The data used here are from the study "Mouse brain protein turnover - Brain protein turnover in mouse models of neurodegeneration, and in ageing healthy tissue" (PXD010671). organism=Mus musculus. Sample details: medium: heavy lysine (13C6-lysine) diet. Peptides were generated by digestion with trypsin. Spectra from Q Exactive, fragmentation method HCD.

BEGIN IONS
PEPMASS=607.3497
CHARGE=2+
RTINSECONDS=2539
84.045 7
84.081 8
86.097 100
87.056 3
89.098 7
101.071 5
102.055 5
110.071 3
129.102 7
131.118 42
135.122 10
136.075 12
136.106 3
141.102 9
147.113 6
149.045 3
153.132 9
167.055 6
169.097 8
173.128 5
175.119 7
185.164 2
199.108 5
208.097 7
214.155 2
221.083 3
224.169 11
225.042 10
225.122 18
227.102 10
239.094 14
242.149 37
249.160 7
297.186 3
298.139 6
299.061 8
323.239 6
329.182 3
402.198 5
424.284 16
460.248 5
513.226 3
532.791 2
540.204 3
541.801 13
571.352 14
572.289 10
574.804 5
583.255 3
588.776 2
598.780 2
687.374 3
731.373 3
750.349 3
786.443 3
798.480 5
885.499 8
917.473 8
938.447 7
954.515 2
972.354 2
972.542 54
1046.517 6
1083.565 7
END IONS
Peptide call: LQSSNIFTVAK(+6.02)
Reliability: high
Monoisotopic mass: 1212.6810 Da; Precursor error: +3.2 ppm; Explained intensity: 54%; Bond coverage: 8 of 10; Protein: AP-1 complex subunit beta-1 (Ap1b1, O35643); Residues: 874-884; Species: Mus musculus; Observed mass: 1212.685 Da; Residues the ladder does not order: L1-Q2, N5-I6
Interpreted peaks: {"84.045": "immonium Q-NH3", "86.097": "immonium L/I", "87.056": "immonium N", "101.071": "immonium Q", "135.122": "y1-H2O", "136.106": "y1-NH3", "153.132": "y1", "214.155": "a2", "224.169": "y2", "225.122": "b2-NH3", "242.149": "b2", "323.239": "y3", "329.182": "b3", "402.198": "internal-SSNI", "424.284": "y4", "513.226": "b5-NH3", "541.801": "y10-H2O²⁺", "571.352": "y5", "798.480": "y7", "972.542": "y9", "1083.565": "y10-NH3"}